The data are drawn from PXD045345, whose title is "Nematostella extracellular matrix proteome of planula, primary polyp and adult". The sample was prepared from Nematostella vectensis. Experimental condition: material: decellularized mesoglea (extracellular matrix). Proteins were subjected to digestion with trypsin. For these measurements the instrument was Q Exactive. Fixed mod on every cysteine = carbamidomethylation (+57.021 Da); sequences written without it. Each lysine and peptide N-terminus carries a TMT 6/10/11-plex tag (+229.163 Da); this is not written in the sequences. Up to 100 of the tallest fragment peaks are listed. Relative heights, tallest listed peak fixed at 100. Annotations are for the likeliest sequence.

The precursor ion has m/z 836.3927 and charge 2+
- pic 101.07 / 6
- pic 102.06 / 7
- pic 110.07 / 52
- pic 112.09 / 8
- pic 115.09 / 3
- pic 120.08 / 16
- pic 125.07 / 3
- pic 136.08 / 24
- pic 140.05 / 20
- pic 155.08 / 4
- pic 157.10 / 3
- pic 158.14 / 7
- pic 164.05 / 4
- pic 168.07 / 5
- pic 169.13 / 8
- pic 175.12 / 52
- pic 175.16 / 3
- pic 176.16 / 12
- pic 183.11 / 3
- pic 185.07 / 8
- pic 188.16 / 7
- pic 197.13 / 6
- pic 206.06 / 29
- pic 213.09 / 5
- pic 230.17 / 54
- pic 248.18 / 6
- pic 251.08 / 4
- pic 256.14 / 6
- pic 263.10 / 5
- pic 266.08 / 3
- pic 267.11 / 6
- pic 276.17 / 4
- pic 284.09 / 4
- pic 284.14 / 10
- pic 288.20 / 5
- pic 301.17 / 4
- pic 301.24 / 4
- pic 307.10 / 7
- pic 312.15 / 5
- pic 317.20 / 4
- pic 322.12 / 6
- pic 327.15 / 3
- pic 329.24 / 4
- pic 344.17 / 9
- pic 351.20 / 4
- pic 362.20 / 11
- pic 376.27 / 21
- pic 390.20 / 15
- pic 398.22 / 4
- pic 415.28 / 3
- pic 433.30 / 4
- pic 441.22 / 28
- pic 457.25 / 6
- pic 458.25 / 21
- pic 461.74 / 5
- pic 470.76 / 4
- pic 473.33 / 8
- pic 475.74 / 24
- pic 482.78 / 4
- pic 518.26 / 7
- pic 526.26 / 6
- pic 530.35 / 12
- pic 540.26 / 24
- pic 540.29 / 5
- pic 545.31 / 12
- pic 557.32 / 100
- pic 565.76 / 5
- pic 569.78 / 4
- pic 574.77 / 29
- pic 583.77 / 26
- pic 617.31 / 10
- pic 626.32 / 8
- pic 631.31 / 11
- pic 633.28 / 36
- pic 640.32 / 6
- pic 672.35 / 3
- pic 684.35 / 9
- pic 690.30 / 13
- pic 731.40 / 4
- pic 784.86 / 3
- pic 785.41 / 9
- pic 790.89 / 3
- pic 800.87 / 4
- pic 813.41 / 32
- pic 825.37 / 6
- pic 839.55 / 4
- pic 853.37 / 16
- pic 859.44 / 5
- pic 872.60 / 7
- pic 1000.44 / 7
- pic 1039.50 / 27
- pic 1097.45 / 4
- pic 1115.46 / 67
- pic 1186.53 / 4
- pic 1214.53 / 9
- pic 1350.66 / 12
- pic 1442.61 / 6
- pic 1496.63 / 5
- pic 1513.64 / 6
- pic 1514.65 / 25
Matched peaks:
175.12	y1 +R
458.25	y3 +PW
557.32	y4 +V
672.35	y5 +D
1039.50	y8 +GYF
390.20	b1 +C
518.26	b2 +Q
633.28	b3 +D
690.30	b4 +G
853.37	b5 +Y
1000.44	b6 +F
1115.46	b7 +D
1214.53	b8 +V
344.17	y2-NH3
441.22	y3-NH3
540.29	y4-NH3
1097.45	b7-H2O
362.20	a1
825.37	a5
1186.53	a8
312.15	internal-DVP
101.07	Q immonium
112.09	R-NH3 immonium
120.08	F immonium
136.08	Y immonium
230.17	tag ion
Best hit: CQDGYFDVPWR (0.99)
Elemental formula: C73[13C]4H107N18[15N]O21S
Calculated mass: 1670.7714 Da
Mass error: -0.3 ppm
Share of listed intensity explained: 46%
Cleavages seen: 9 of 10